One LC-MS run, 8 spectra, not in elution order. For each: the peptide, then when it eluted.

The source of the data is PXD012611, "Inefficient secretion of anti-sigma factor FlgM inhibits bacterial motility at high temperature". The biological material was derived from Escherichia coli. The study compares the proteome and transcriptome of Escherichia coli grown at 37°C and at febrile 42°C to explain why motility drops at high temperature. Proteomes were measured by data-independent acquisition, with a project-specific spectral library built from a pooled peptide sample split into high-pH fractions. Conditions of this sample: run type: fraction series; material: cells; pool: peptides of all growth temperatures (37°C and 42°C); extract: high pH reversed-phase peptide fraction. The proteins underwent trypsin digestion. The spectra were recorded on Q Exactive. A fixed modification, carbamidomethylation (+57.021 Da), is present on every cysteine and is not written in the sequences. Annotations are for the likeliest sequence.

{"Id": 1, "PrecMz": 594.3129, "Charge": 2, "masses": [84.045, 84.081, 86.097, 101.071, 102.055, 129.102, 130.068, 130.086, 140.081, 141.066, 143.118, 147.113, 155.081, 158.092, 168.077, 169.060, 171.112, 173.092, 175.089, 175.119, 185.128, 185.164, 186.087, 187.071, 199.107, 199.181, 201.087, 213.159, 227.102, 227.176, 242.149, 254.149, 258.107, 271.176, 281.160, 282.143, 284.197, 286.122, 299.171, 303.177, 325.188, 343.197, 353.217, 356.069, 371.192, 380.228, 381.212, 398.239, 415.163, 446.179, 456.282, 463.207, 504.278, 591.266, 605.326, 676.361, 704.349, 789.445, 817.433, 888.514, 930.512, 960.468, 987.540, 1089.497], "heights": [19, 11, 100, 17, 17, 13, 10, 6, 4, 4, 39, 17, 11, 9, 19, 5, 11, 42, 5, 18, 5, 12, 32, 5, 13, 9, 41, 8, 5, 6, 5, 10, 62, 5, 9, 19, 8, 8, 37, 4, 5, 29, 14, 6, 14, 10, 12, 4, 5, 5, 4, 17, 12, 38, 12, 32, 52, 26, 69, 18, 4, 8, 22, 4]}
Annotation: 175.12 y1+ +R | 303.18 y2+ +Q | 463.21 y3+ +C | 591.27 y4+ +Q | 704.35 y5+ +L | 817.43 y6+ +L | 930.51 y7+ +I | 987.54 y8+ +G | 201.09 b2+ +AE | 258.11 b3+ +G | 371.19 b4+ +I | 158.09 y1-NH3+ | 446.18 y3-NH3+ | 173.09 a2+ | 343.20 a4+ | 143.12 int(GI-CO) | 169.06 int(EG-H2O) | 171.11 int(GI) | 187.07 int(EG) | 199.18 int(IL-CO) | 227.18 int(IL) | 242.15 int(LQ) | 284.20 int(GIL) | 84.05 Imm-E-H2O | 86.10 Imm-L/I | 101.07 Imm-Q | 102.06 Imm-E
Top candidate: AEGILLQCQR, 99%
Probably co-isolated: QGIVLATGGGSVK, charge 2, m/z 593.84; its peaks: 147.11 y1+ | 186.09 b2+ | 299.17 b3+ | 398.24 b4+ | 504.28 y6+ | 605.33 y7+ | 676.36 y8+ | 789.45 y9+ | 888.51 y10+
tR = 33.9 min

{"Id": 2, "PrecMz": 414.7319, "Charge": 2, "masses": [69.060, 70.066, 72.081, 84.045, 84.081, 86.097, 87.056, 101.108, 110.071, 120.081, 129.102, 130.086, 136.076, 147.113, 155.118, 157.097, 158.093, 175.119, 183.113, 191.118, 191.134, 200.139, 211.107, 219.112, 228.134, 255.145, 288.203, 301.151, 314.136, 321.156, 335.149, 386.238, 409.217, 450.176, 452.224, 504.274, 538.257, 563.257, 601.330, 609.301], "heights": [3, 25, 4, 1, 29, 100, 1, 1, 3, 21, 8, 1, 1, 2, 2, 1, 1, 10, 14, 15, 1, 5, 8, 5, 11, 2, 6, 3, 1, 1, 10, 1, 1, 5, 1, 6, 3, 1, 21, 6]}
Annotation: 175.12 y1+ +R | 288.20 y2+ +I | 504.27 y4+ +SE | 601.33 y5+ +P | 228.13 b2+ +LN | 158.09 y1-NH3+ | 211.11 b2-NH3+ | 200.14 a2+ | 314.14 int(PSE) | 70.07 Imm-P | 84.05 Imm-E-H2O | 86.10 Imm-L/I | 87.06 Imm-N
Top candidate: LNPSEIR, 95%
tR = 22.1 min

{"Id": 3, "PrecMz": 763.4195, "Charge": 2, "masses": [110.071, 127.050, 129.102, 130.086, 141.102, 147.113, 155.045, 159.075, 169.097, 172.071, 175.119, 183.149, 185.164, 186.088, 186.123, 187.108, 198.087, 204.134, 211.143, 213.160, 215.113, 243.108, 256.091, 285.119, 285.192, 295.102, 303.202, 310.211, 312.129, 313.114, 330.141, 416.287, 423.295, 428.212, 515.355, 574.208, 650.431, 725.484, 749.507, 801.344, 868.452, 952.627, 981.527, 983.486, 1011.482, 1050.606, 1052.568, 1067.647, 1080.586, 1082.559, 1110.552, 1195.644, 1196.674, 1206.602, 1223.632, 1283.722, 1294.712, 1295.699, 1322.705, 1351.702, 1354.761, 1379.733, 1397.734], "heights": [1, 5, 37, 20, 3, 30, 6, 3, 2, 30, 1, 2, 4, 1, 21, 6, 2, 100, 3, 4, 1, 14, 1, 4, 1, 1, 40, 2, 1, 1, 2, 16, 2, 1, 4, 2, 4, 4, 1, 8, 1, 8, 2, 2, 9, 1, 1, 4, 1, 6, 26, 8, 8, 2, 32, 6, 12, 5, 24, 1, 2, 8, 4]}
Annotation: 147.11 y1+ +K | 204.13 y2+ +G | 303.20 y3+ +V | 416.29 y4+ +L | 515.36 y5+ +V | 725.48 y7+ +PI | 952.63 y9+ +AR | 1067.65 y10+ +D | 1283.72 y12+ +SE | 1354.76 y13+ +A | 172.07 b2+ +GN | 243.11 b3+ +A | 330.14 b4+ +S | 574.21 b6+ +ED | 801.34 b8+ +AR | 1011.48 b10+ +PI | 1110.55 b11+ +V | 1223.63 b12+ +L | 1322.71 b13+ +V | 1379.73 b14+ +G | 129.10 y1-H2O+ | 130.09 y1-NH3+ | 186.12 y2-H2O+ | 187.11 y2-NH3+ | 285.19 y3-H2O+ | 155.05 b2-NH3+ | 312.13 b4-H2O+ | 313.11 b4-NH3+ | 1206.60 b12-NH3+ | 215.11 a3+ | 983.49 a10+ | 1082.56 a11+ | 1195.64 a12+ | 1294.71 a13+ | 159.08 int(AS) | 183.15 int(PI-CO) | 185.16 int(IV-CO) | 186.09 int(NA) | 211.14 int(PI) | 213.16 int(IV) | 310.21 int(PIV) | 423.30 int(PIVL)
Top candidate: GNASEDARPIVLVGK, 99%
tR = 33.6 min

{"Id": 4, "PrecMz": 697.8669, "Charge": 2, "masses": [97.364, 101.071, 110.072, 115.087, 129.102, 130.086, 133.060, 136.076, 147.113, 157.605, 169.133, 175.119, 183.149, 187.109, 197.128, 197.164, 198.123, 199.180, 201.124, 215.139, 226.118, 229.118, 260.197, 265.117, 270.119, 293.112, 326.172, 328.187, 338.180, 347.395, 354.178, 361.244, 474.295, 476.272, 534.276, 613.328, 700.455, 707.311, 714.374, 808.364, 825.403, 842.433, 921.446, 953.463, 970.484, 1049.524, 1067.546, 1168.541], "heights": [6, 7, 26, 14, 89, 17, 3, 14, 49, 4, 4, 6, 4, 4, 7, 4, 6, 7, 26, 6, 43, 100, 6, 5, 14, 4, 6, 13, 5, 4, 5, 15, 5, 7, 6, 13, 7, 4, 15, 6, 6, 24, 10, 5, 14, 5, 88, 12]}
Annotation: 147.11 y1+ +K | 260.20 y2+ +L | 361.24 y3+ +T | 476.27 y4+ +D | 613.33 y5+ +H | 714.37 y6+ +T | 842.43 y7+ +Q | 970.48 y8+ +Q | 1067.55 y9+ +P | 534.28 y9++ | 229.12 b2+ +ID | 328.19 b3+ +V | 129.10 y1-H2O+ | 130.09 y1-NH3+ | 825.40 y7-NH3+ | 953.46 y8-NH3+ | 1049.52 y9-H2O+ | 201.12 a2+ | 169.13 int(VP-CO) | 197.13 int(VP) | 198.12 int(PQ-CO) | 215.14 int(TL) | 226.12 int(PQ) | 354.18 int(PQQ) | 707.31 int(PQQTHD) | 101.07 Imm-Q | 110.07 Imm-H
Top candidate: IDVPQQTHDTLK, 99%
tR = 25.1 min

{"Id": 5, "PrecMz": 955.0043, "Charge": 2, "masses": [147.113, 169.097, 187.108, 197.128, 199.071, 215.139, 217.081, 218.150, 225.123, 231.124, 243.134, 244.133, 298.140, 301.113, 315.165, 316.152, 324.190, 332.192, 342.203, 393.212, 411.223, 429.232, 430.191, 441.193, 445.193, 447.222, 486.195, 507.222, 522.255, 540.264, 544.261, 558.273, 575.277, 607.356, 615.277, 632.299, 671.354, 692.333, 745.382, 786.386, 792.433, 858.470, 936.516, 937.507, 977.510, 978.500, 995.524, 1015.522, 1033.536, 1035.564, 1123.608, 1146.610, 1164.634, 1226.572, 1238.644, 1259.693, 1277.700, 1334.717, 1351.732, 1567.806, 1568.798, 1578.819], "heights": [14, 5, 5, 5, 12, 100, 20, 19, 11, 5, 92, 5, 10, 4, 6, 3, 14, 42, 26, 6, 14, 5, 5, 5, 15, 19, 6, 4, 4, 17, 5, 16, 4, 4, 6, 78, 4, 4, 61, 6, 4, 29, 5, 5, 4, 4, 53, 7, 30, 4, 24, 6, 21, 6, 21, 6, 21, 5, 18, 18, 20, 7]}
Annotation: 147.11 y1+ +K | 218.15 y2+ +A | 332.19 y3+ +N | 447.22 y4+ +D | 575.28 y5+ +Q | 632.30 y6+ +G | 745.38 y7+ +I | 858.47 y8+ +I | 995.52 y9+ +H | 1123.61 y10+ +K | 1238.64 y11+ +D | 1351.73 y12+ +L | 1567.81 y14+ +SE | 243.13 b2+ +EI | 342.20 b3+ +V | 429.23 b4+ +S | 558.27 b5+ +E | 671.35 b6+ +L | 786.39 b7+ +D | 1164.63 b10+ +KHI | 1277.70 b11+ +I | 1334.72 b12+ +G | 315.17 y3-NH3+ | 430.19 y4-NH3+ | 615.28 y6-NH3+ | 977.51 y9-H2O+ | 978.50 y9-NH3+ | 225.12 b2-H2O+ | 324.19 b3-H2O+ | 411.22 b4-H2O+ | 540.26 b5-H2O+ | 1033.54 b9-H2O+ | 1146.61 b10-H2O+ | 1259.69 b11-H2O+ | 215.14 a2+ | 169.10 int(VS-H2O) | 187.11 int(VS) | 199.07 int(SE-H2O) | 217.08 int(SE) | 298.14 int(VSE-H2O) | 301.11 int(GQD) | 316.15 int(VSE) | 445.19 int(SELD) | 1568.80 y14+ isotope
Top candidate: EIVSELDKHIIGQDNAK, 99%
tR = 40.6 min

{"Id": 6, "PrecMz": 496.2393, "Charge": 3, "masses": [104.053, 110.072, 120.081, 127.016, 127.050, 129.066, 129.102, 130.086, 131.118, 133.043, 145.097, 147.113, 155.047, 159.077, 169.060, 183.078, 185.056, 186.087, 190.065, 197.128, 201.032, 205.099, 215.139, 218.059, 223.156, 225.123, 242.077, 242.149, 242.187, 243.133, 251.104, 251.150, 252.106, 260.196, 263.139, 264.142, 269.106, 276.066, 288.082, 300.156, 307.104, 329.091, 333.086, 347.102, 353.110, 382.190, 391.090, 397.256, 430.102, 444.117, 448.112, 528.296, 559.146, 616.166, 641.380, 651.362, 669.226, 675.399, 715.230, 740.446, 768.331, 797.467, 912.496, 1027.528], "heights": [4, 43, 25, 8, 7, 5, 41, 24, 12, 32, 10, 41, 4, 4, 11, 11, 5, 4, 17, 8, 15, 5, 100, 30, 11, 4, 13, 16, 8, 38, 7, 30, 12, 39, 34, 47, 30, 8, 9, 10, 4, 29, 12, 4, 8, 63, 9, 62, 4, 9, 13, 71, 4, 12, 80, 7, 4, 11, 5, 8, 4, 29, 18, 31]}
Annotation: 147.11 y1+ +K | 260.20 y2+ +L | 397.26 y3+ +H | 528.30 y4+ +M | 641.38 y5+ +I | 740.45 y6+ +V | 797.47 y7+ +G | 912.50 y8+ +D | 1027.53 y9+ +D | 243.13 b2+ +IE | 300.16 b3+ +G | 129.10 y1-H2O+ | 130.09 y1-NH3+ | 242.19 y2-H2O+ | 225.12 b2-H2O+ | 215.14 a2+ | 190.07 int(GC-CO) | 218.06 int(GC) | 223.16 int(HL-CO) | 251.15 int(HL) | 269.11 int(MH) | 276.07 int(CD) | 288.08 int(DDG) | 329.09 int(EGC-H2O) | 333.09 int(GCD) | 347.10 int(EGC) | 382.19 int(IMH) | 391.09 int(CDD) | 448.11 int(GCDD) | 104.05 Imm-M | 110.07 Imm-H | 133.04 Imm-C(cam)
Top candidate: IEGCDDGVIMHLK, 99%
tR = 39.2 min

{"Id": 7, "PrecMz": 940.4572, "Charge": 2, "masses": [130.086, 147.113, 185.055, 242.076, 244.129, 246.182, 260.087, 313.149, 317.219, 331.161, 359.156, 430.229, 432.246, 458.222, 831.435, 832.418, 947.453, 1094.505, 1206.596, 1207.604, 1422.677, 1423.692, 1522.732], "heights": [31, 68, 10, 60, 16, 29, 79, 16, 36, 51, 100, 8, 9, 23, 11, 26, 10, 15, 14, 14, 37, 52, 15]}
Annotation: 147.11 y1+ +K | 246.18 y2+ +V | 317.22 y3+ +A | 432.25 y4+ +D | 831.44 y7+ +ERN | 1206.60 y10+ +LFD | 1422.68 y12+ +SE | 260.09 b3+ +DSG | 359.16 b4+ +V | 458.22 b5+ +V | 130.09 y1-NH3+ | 185.06 b2-H2O+ | 242.08 b3-H2O+ | 331.16 a4+ | 430.23 a5+ | 244.13 int(SGV) | 1207.60 y10+ isotope | 1423.69 y12+ isotope
Top candidate: DSGVVSELFDERNDAVK, 99%
tR = 56.7 min

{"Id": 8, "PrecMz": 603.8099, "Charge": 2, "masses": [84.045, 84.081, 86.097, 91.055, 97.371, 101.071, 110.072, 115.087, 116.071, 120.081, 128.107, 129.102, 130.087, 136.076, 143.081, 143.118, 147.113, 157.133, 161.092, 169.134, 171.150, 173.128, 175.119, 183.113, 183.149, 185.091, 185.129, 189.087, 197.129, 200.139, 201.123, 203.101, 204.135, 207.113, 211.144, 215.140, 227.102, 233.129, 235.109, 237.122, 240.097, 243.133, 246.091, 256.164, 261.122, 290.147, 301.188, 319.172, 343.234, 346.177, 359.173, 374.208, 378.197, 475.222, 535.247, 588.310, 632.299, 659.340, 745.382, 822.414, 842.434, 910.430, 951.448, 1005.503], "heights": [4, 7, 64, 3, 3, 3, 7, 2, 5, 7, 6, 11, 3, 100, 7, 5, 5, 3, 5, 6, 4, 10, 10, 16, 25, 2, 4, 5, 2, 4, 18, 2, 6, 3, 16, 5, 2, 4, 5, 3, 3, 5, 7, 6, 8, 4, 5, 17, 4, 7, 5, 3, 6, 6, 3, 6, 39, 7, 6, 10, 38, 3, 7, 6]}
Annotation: 175.12 y1+ +R | 290.15 y2+ +D | 475.22 y4+ +AN | 588.31 y5+ +I | 659.34 y6+ +A | 822.41 y7+ +Y | 951.45 y8+ +E | 143.08 b2+ +AA | 256.16 b3+ +I | 115.09 a2+ | 84.05 Imm-E-H2O | 86.10 Imm-L/I | 136.08 Imm-Y
Top candidate: AAIEYAIANDR, 99%
tR = 34.7 min